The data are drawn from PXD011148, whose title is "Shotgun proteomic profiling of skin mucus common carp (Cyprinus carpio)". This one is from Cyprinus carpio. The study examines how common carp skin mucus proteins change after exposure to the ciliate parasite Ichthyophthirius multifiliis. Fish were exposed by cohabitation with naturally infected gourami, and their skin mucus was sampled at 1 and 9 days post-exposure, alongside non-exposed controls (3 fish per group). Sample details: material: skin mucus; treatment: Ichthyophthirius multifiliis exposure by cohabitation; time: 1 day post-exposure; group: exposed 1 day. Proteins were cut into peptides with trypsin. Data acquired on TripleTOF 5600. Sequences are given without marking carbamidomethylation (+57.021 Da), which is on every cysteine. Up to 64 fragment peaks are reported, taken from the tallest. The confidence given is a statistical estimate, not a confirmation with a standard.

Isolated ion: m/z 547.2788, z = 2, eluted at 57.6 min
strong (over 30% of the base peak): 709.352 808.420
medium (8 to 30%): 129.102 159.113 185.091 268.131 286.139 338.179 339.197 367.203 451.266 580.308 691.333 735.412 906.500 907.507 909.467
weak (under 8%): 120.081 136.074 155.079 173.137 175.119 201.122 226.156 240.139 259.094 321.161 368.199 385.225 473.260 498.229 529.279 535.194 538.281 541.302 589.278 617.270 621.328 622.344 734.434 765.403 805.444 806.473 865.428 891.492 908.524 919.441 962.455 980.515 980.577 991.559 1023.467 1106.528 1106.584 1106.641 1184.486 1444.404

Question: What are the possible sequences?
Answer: [Acetyl]-AATVEELYR
Estimated confidence: 0.99
Also possible: none found

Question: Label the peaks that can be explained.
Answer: 175.119: y1 +R, 338.179: y2 +Y, 451.266: y3 +L, 580.308: y4 +E, 709.352: y5 +E, 808.420: y6 +V, 909.467: y7 +T, 980.515: y8 +A, 185.091: b2 +[Acetyl]-AA, 286.139: b3 +T, 919.441: b8, 691.333: y5-H2O, 268.131: b3-H2O, 538.281: parent-H2O++, 201.122: TV internal, 259.094: EE internal, 136.074: Y immonium

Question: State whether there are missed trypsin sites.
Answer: Zero.

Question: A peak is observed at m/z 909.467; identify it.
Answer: Ion: y7. m/z: 909.467. Corresponds to the last 7 residues (TVEELYR), charge 1+.

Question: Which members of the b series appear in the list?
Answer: b2, b3 and b8.

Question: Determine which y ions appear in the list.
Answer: y1, y2, y3, y4, y5, y6, y7 and y8.